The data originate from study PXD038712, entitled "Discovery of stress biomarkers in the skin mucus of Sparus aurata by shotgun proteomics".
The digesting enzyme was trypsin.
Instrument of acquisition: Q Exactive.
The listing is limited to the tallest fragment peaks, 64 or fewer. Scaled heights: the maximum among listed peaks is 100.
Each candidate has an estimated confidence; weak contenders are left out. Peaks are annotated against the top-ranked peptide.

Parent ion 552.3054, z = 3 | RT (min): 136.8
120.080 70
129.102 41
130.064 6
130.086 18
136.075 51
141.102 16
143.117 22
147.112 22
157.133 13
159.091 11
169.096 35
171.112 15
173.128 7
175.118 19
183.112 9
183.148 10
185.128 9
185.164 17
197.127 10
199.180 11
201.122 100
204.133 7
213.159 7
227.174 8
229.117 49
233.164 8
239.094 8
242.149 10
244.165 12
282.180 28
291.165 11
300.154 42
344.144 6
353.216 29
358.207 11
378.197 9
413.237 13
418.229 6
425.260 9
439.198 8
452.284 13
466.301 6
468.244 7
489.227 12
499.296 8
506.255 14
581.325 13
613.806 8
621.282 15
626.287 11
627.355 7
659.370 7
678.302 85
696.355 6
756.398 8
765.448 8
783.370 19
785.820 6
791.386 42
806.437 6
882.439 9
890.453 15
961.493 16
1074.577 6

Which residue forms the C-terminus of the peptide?
Lysine, written K.

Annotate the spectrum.
  147.112 y1 +K
  204.133 y2 +G
  291.165 y3 +S
  378.197 y4 +S
  506.255 y5 +Q
  621.282 y6 +D
  678.302 y7 +G
  791.386 y8 +I
  890.453 y9 +V
  961.493 y10 +A
  1074.577 y11 +I
  229.117 b2 +DL
  300.154 b3 +A
  413.237 b4 +L
  581.325 b6 +PA
  765.448 b8 +IA
  129.102 y1-H2O
  130.086 y1-NH3
  489.227 y5-NH3
  201.122 a2
  141.102 internal PA-CO
  143.117 internal AV-CO
  157.133 internal LA-CO
  169.096 internal PA
  171.112 internal AV
  185.128 internal LA
  185.164 internal VI-CO
  213.159 internal VI
  282.180 internal ALP
  353.216 internal ALPA
  452.284 internal PAIAV

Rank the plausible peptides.
* DLALPAIAVIGDQSSGK	99%

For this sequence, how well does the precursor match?
Computed m/z 552.3052, giving +0.4 ppm error.

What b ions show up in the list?
b2, b3, b4, b6 and b8.

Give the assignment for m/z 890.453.
What appears at m/z 890.453 is y9, namely the last 9 residues (VIGDQSSGK), charge 1+.